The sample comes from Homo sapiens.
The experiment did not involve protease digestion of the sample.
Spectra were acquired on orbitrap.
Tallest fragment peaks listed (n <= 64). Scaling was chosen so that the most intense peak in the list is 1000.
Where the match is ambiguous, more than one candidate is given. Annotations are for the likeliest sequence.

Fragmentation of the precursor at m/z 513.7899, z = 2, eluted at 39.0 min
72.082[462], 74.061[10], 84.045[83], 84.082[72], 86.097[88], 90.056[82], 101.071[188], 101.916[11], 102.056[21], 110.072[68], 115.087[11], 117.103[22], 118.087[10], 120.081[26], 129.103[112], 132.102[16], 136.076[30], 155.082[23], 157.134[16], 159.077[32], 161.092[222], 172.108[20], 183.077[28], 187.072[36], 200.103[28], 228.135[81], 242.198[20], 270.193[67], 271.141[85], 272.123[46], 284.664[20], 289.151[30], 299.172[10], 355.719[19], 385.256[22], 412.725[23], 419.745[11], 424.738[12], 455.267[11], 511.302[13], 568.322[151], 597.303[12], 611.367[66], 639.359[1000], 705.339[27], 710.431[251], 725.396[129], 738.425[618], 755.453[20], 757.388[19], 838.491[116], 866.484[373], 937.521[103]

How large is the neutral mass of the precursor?
1025.565 Da, i.e. (m/z − 1.00728) × 2.

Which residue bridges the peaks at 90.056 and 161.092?
gap=71.036; residue=alanine (A); residue mass=71.037

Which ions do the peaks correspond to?
90.056 = y1 | 161.092 = y2 | 289.151 = y3 | 757.388 = y9 | 270.193 = b2 | 511.302 = b5 | 568.322 = b6 | 284.664 = b6^2+ | 639.359 = b7 | 738.425 = b8 | 866.484 = b9 | 937.521 = b10 | 271.141 = y3-H2O | 272.123 = y3-NH3 | 424.738 = b9-H2O^2+ | 242.198 = a2 | 611.367 = a7 | 710.431 = a8 | 838.491 = a9 | 155.082 = int(PG) | 172.108 = int(QA-CO) | 200.103 = int(QA) | 228.135 = int(VQ) | 299.172 = int(AVQ) | 72.082 = V immonium | 84.045 = Q-NH3 immonium | 86.097 = L/I immonium | 101.071 = Q immonium

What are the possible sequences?
RLPGSGAVQAA (very strong)

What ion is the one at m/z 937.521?
m/z 937.521 is b10: the first 10 residues (RLPGSGAVQA), charge 1+.

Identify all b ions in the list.
b2, b5, b6, b7, b8, b9 and b10.